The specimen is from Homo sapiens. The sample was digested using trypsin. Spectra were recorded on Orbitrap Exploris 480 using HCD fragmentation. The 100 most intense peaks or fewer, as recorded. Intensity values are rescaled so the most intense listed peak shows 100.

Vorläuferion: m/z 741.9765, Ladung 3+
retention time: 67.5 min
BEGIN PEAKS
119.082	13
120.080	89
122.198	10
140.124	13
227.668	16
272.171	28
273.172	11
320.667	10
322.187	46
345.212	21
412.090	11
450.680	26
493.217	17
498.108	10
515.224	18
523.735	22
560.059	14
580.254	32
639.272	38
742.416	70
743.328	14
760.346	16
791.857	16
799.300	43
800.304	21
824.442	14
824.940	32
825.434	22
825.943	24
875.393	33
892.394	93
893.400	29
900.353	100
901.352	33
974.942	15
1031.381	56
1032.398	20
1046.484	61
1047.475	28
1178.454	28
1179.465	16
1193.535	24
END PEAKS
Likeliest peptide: C[Pyro-carbamidomethyl]IVHSPTNPGFMTC[Carbamidomethyl]SDDFR, likely
Measured neutral mass: 2222.908 Da
Ions assigned: 322.187 y2, 639.272 y5, 799.300 y6, 900.353 y7, 450.680 y7++, 1031.381 y8, 1178.454 y9, 493.217 b4, 580.254 b5, 892.394 b8, 1046.484 b10, 523.735 b10++, 1193.535 b11, 760.346 b7-H2O, 515.224 b10-NH3++, 120.080 immonium F, 800.304 y6 M+1, 893.400 b8 M+1, 901.352 y7 M+1, 1179.465 y9 M+1